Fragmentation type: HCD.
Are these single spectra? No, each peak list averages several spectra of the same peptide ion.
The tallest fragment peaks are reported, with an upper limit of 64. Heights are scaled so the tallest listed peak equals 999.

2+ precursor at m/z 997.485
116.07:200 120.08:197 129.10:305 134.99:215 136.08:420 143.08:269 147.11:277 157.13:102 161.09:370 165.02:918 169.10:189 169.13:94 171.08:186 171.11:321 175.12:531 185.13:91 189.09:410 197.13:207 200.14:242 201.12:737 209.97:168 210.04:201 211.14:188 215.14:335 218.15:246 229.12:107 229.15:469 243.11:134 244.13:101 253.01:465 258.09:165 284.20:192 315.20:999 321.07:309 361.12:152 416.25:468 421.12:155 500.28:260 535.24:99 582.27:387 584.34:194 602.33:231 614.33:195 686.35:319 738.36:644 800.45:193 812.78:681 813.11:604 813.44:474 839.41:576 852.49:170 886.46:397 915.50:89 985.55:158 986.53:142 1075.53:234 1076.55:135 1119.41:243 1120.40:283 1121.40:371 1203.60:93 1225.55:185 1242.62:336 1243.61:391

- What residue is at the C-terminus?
  Lysine, written K.

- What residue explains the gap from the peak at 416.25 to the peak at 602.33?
  Between the peaks lies a gap of 186.08, matching tryptophan (W), for which the residue mass is 186.08.

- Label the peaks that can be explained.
  147.11	y1+ +K
218.15	y2+ +A
315.20	y3+ +P
416.25	y4+ +T
602.33	y5+ +W
915.50	y8+ +EAL
1075.53	y9+ +C(+57.02)
1203.60	y10+ +Q
129.10	y1-H2O+
200.14	y2-H2O+
201.12	y2-NH3+
614.33	b5-NH3+
120.08	imm(F)
1076.55	y9+ iso1

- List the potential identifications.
  FVRDIC(+57.02)QC(+57.02)EALWTPAK (secure)

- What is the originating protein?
  GMP synthase [glutamine-hydrolyzing] (guaA, P04079), residues 197 to 212.